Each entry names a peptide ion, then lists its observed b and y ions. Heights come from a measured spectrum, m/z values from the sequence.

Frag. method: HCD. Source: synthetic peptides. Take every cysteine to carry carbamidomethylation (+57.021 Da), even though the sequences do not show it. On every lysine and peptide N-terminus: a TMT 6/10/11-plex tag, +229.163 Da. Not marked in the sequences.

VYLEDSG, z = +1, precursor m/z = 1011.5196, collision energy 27
329.24, 60 "b1"
407.14, 3 "y4"
492.30, 54 "b2"
605.39, 48 "b3"
683.29, 4 "y6"
734.43, 52 "b4"
849.46, 100 "b5"
936.49, 23 "b6"

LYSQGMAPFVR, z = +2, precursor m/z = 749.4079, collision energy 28
175.12, 76 "y1"
274.19, 8 "y2"
343.25, 100 "b1"
506.32, 45 "b2"
518.31, 28 "y4"
589.35, 10 "y5"
593.35, 22 "b3"
720.39, 9 "y6"
721.41, 32 "b4"
777.41, 35 "y7"
778.43, 23 "b5"
905.47, 22 "y8"
909.47, 36 "b6"
980.51, 73 "b7"
992.50, 48 "y9"
1155.56, 74 "y10"
1224.63, 15 "b9"
1323.70, 27 "b10"

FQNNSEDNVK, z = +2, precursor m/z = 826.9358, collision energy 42
376.28, 100 "y1"
377.24, 75 "b1"
475.34, 28 "y2"
505.30, 40 "b2"
589.39, 58 "y3"
619.34, 33 "b3"
704.41, 18 "y4"
733.38, 26 "b4"
820.42, 10 "b5"
833.46, 9 "y5"
920.49, 11 "y6"
1034.53, 11 "y7"
1064.48, 30 "b7"
1178.53, 17 "b8"